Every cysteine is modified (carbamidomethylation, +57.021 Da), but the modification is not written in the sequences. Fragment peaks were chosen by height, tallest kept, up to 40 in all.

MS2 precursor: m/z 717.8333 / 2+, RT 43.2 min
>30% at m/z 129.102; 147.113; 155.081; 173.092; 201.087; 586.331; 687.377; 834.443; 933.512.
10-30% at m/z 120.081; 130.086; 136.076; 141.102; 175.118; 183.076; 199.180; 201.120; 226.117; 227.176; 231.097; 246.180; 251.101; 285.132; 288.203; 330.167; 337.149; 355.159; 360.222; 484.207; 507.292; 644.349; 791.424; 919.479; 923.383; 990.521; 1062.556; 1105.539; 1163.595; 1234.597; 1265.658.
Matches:
* AEEDAQFHFNVK | 0.99
Modifications: none | Calculated monoisotopic mass: 1433.6575 Da | Backbone bonds with an ion: 10 of 11 | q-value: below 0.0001 | Order taken from the database: A1-E2
Peak identities: immonium F 120.081, y1-H2O 129.102, y1-NH3 130.086, y1 147.113, a2 173.092, b2-H2O 183.076, b2 201.087, y2 246.180, internal FH 285.132, y3 360.222, y4 507.292, y5 644.349, y6 791.424, y7 919.479, y8 990.521, y9 1105.539, y10 1234.597
Probably mixed in: EAATEVFTPVQSR [z=2] - y1 175.118, y5 586.331, y6 687.377, y7 834.443, y8 933.512, y9 1062.556

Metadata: Taxonomy: Mus musculus. Sample details: material: male germ cells; time: round spermatids; fraction: fraction 1. The sample was digested using trypsin. Spectra from Q Exactive HF, fragmentation method HCD.